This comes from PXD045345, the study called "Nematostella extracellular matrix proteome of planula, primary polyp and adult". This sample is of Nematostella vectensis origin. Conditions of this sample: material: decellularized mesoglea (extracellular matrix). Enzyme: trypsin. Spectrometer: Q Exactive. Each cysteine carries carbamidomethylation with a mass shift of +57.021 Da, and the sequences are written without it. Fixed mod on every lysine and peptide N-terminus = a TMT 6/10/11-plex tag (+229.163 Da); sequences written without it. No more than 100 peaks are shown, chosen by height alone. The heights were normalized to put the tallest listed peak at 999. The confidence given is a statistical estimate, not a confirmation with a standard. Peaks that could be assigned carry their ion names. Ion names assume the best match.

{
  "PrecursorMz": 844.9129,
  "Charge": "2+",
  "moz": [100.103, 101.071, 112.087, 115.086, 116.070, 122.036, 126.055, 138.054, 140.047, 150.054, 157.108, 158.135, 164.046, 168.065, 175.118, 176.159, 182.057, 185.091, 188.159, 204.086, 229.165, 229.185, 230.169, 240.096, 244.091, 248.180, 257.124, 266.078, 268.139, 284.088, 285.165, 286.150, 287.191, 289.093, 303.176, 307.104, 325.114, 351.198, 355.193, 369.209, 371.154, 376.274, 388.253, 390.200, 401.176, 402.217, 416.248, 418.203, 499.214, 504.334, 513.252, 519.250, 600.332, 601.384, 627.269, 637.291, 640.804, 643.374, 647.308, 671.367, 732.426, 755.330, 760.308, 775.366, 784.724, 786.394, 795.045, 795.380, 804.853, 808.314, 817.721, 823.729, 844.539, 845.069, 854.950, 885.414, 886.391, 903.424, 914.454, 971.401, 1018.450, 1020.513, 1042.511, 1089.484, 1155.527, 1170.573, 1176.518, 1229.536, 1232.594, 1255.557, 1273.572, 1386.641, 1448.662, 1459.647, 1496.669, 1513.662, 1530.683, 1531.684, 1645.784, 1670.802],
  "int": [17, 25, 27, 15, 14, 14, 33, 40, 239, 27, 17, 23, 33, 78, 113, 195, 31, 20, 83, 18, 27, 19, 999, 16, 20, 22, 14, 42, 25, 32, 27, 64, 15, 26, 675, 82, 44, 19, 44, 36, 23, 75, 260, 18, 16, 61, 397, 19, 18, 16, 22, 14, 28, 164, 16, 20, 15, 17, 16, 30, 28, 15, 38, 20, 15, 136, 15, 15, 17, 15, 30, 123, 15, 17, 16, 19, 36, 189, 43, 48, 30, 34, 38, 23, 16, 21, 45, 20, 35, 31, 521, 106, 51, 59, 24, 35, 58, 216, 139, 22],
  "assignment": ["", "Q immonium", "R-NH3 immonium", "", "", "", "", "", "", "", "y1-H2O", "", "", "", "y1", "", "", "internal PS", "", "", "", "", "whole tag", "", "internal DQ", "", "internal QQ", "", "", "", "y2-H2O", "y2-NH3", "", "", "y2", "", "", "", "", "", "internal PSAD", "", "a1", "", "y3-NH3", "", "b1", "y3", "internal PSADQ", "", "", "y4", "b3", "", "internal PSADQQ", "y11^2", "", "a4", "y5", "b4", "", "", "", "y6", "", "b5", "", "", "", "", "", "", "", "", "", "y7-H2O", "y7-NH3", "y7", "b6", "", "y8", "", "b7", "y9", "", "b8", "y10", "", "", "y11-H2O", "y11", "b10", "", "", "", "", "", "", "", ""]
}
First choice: WPSADQQQTDQR
Confidence in the match: almost certain
Mods: only the fixed ones; Formula: C68[13C]4H110N21[15N]O25; Calculated mass: 1687.8117 Da; Precursor error: -0.3 ppm; Share of listed intensity explained: 60%; Bond coverage: 11 of 11; Order not fixed by the main ion series: none